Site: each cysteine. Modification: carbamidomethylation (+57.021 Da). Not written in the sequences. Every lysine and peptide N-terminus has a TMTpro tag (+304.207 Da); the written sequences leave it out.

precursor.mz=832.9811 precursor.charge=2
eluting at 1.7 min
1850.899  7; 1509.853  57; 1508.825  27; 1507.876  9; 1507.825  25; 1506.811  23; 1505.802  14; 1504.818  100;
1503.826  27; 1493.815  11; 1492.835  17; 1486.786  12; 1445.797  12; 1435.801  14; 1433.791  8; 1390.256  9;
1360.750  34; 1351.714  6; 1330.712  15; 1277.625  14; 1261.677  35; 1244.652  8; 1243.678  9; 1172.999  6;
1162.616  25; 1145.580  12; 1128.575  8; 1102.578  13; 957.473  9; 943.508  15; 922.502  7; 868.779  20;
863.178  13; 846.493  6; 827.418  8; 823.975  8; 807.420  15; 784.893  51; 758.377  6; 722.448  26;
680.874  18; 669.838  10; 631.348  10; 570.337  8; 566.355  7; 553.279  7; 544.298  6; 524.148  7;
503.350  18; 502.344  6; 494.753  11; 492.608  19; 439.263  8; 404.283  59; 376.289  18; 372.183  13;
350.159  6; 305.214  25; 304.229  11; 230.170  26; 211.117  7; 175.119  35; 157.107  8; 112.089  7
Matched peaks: 175.119 is y1, 722.448 is y3, 1162.616 is y7, 1261.677 is y8, 631.348 is y8^2, 404.283 is b1, 503.350 is b2, 943.508 is b6, 157.107 is y1-H2O, 1145.580 is y7-NH3, 1243.678 is y8-H2O, 1244.652 is y8-NH3, 376.289 is a1, 823.975 is precursor-H2O^2, 112.089 is immonium R-NH3, 305.214 is intact tag
Best match: VVPNNDKDR
Confidence: fairly confident, 95%
Molecular formula: C59[13C]14H123N17[15N]4O22 | Explained intensity: 29% | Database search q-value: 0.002 | From protein: Filamin-C (FLNC, Q14315) | Protein positions: 326-334 | Species: Homo sapiens | Residues whose order the peaks leave open: P3-D6, K7-D8

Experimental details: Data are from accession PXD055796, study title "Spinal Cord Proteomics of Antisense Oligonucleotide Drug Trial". The sample was obtained from Homo sapiens. Conditions of this sample: run type: fraction series; material: spinal cord tissue; extract: high-pH reversed-phase peptide fraction; fraction: 87. The peptides result from digestion with trypsin. Fragmentation by HCD; spectra measured on Orbitrap Astral.